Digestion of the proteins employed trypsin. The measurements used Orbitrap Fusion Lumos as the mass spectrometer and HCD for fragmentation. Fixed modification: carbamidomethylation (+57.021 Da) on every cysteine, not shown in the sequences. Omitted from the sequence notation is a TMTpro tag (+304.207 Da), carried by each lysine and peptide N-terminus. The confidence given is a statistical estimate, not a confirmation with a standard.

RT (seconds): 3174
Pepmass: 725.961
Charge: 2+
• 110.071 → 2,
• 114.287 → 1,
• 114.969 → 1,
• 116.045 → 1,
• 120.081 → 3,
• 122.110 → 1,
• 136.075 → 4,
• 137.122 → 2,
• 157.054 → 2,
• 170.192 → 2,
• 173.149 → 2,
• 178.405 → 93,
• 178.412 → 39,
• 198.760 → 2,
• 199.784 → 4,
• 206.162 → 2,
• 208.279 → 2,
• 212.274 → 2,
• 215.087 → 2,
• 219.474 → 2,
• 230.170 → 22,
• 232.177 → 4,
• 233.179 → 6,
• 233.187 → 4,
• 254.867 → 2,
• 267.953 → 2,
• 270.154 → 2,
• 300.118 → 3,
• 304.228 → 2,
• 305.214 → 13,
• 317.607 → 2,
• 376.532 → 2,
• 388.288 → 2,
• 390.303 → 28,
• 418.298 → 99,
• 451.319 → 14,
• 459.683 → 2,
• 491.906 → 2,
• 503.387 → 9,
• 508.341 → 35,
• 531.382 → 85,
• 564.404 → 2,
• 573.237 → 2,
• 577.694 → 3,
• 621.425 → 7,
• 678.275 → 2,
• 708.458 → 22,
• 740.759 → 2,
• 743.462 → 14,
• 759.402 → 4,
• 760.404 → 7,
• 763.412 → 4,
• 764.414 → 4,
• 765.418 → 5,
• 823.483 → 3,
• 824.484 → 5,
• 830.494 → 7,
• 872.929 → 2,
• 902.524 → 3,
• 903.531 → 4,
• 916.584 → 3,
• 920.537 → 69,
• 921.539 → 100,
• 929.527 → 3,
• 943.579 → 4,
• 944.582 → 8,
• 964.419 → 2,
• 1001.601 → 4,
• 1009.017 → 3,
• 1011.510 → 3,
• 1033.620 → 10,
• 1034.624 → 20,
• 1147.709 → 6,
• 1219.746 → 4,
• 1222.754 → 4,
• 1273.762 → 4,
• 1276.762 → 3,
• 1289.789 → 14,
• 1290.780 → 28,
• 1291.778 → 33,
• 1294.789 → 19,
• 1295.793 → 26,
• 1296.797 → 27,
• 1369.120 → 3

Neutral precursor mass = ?
In daltons, 1449.907, from (m/z − 1.00728) × 2.

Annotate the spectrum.
y1: 451.32
y2: 508.34
y3: 621.43
y4: 708.46
y5: 823.48
y6: 920.54
y7: 1033.62
b1: 418.30
b2: 531.38
b4: 743.46
b5: 830.49
b6: 943.58
y6-H2O: 902.52
a1: 390.30
a2: 503.39
internal-PDS: 300.12
intact tag: 305.21

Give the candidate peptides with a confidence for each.
LIPDSIGK - secure, 99%

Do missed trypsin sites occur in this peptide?
None were missed.